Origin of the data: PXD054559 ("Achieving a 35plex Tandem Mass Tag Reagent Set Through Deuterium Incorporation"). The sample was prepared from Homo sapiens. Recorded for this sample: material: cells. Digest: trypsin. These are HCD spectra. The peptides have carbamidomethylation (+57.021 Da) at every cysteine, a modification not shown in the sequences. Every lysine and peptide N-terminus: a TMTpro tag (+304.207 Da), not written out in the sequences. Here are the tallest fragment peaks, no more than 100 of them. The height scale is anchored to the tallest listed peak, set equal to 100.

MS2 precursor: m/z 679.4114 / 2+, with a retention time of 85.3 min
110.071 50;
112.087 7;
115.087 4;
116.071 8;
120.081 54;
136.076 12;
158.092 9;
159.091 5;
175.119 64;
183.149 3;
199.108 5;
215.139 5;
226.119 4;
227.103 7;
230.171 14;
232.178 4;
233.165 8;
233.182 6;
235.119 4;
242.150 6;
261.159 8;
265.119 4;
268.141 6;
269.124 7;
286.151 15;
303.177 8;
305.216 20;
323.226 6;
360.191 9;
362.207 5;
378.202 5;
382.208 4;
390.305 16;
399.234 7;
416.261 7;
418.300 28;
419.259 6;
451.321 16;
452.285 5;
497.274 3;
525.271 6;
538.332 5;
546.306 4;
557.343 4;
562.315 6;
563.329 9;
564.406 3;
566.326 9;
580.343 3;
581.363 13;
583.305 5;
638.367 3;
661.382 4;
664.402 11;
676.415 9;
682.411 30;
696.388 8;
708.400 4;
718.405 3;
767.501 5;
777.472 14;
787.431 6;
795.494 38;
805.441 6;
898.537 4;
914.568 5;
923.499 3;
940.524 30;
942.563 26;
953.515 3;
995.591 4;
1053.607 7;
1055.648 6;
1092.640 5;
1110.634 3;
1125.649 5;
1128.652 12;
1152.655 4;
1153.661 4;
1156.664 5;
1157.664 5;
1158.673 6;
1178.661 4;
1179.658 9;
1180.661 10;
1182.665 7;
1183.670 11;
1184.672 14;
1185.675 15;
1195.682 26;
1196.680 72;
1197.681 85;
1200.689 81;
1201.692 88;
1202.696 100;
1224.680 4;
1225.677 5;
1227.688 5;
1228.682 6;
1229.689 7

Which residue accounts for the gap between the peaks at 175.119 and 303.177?
Subtraction gives 128.058, which matches the residue mass of glutamine (Q) (128.059).

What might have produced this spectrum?
1. IYTLFLQR (confidence 99%)

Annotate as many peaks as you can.
- 112.087: R-NH3 immonium
- 120.081: F immonium
- 136.076: Y immonium
- 158.092: y1-NH3
- 175.119: y1
- 286.151: y2-NH3
- 303.177: y2
- 305.216: cleaved tag
- 360.191: int YTL-H2O
- 362.207: int TLF
- 378.202: int YTL
- 390.305: a1
- 399.234: y3-NH3
- 416.261: y3
- 418.300: b1
- 525.271: int YTLF
- 546.306: y4-NH3
- 563.329: y4
- 581.363: b2
- 664.402: b3-H2O
- 676.415: y5
- 682.411: b3
- 767.501: a4
- 795.494: b4
- 914.568: a5
- 923.499: y7-NH3
- 940.524: y7
- 942.563: b5
- 1055.648: b6

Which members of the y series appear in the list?
y1, y2, y3, y4, y5 and y7.